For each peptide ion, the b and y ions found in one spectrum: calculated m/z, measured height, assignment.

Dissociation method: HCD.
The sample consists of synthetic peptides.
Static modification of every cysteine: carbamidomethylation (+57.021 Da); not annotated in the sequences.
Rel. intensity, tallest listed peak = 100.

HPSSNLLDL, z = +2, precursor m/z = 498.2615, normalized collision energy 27
864.421=37 = b8 / 749.394=49 = b7 / 636.310=100 = b6 / 523.226=29 = b5 / 318.659=7 = b6++ / 247.129=65 = y2 / 235.119=21 = b2 / 132.102=55 = y1

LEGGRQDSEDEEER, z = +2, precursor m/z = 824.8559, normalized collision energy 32
1474.593=17 = b13 / 1345.550=37 = b12 / 1216.508=14 = b11 / 1136.434=12 = y9 / 1087.465=58 = b10 / 1008.375=20 = y8 / 972.438=9 = b9 / 893.348=48 = y7 / 768.314=5 = y13++ / 756.363=47 = b7
703.793=100 = y12++ / 677.274=14 = y5 / 562.247=51 = y4 / 513.278=11 = b5 / 433.204=17 = y3 / 304.162=59 = y2 / 243.134=10 = b2 / 175.119=36 = y1

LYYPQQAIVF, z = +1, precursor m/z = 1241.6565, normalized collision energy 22
1076.578=87 = b9 / 977.509=100 = b8 / 965.509=34 = y8 / 864.425=53 = b7 / 802.446=93 = y7 / 793.388=22 = b6 / 665.329=6 = b5 / 577.334=4 = y5 / 440.218=1 = b3

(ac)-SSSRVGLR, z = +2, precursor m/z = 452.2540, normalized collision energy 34
729.389=35 = b7 / 616.305=23 = b6 / 559.283=4 = b5 / 460.215=19 = b4 / 444.293=60 = y4 / 387.733=10 = y7++ / 345.224=46 = y3 / 344.217=11 = y6++ / 304.114=3 = b3 / 300.701=5 = y5++
288.203=7 = y2 / 175.119=100 = y1

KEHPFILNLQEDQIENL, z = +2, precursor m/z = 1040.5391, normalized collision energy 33
1464.748=6 = b12 / 1349.721=11 = b11 / 1220.679=19 = b10 / 1092.620=30 = b9 / 979.536=27 = b8 / 976.492=5 = y16++ / 974.992=3 = b16++ / 917.970=13 = b15++ / 865.493=37 = b7 / 853.449=26 = b14++
796.907=60 = b13++ / 752.409=50 = b6 / 732.878=48 = b12++ / 731.357=5 = y6 / 675.364=18 = b11++ / 639.325=18 = b5 / 616.330=4 = y5 / 610.843=22 = b10++ / 546.814=17 = b9++ / 490.272=12 = b8++
488.271=6 = y4 / 395.204=100 = b3 / 375.187=11 = y3 / 258.145=19 = b2 / 246.145=36 = y2 / 132.102=13 = y1

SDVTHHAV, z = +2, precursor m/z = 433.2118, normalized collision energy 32
778.384=10 = y7 / 748.337=4 = b7 / 677.300=18 = b6 / 663.357=33 = y6 / 564.289=67 = y5 / 540.241=12 = b5 / 463.241=32 = y4 / 403.182=5 = b4 / 389.696=17 = y7++ / 374.672=9 = b7++
339.154=15 = b6++ / 332.182=21 = y6++ / 326.182=100 = y3 / 302.135=9 = b3 / 282.648=11 = y5++ / 232.124=5 = y4++ / 203.066=63 = b2 / 189.123=13 = y2 / 118.086=12 = y1

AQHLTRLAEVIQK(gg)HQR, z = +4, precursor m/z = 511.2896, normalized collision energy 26
682.374=1 = y4 / 668.378=1 = y10++ / 615.018=35 = y14+++ / 569.332=8 = y13+++ / 560.317=2 = b10++ / 531.638=4 = y12+++ / 511.796=100 = y7++ / 510.783=2 = b9++ / 462.262=3 = y6++ / 440.236=2 = y3
337.162=3 = b3 / 303.178=1 = y2 / 200.103=4 = b2

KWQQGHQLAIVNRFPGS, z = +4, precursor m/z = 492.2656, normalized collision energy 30
776.405=16 = y7 / 677.337=50 = y6 / 621.004=15 = b16+++ / 595.825=33 = b10++ / 569.646=18 = b14+++ / 563.294=8 = y5 / 539.283=100 = b9++ / 520.623=26 = b13+++ / 503.764=37 = b8++ / 447.222=30 = b7++
407.193=2 = y4 / 388.706=3 = y7++ / 383.193=3 = b6++ / 260.124=13 = y3 / 106.050=26 = y1

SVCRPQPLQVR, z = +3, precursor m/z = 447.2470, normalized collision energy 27
837.494=3 = y7 / 728.351=2 = b6 / 626.851=4 = y10++ / 612.383=10 = y5 / 577.317=100 = y9++ / 515.330=1 = y4 / 503.239=1 = b4 / 497.301=4 = y8++ / 402.246=3 = y3 / 364.679=2 = b6++
306.695=3 = y5++ / 187.108=7 = b2 / 175.119=1 = y1

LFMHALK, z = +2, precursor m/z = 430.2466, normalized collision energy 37
746.402=56 = y6 / 600.296=32 = b5 / 599.333=75 = y5 / 529.259=7 = b4 / 468.293=78 = y4 / 373.705=10 = y6++ / 331.234=91 = y3 / 261.160=30 = b2 / 260.197=37 = y2 / 234.650=6 = y4++
147.113=100 = y1

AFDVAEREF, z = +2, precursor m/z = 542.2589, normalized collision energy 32
1012.473=3 = y8 / 918.432=2 = b8 / 865.405=100 = y7 / 789.389=1 = b7 / 750.378=44 = y6 / 651.310=81 = y5 / 580.273=21 = y4 / 504.245=3 = b5 / 451.230=10 = y3 / 433.208=3 = b4
334.140=47 = b3 / 219.113=31 = b2 / 166.086=8 = y1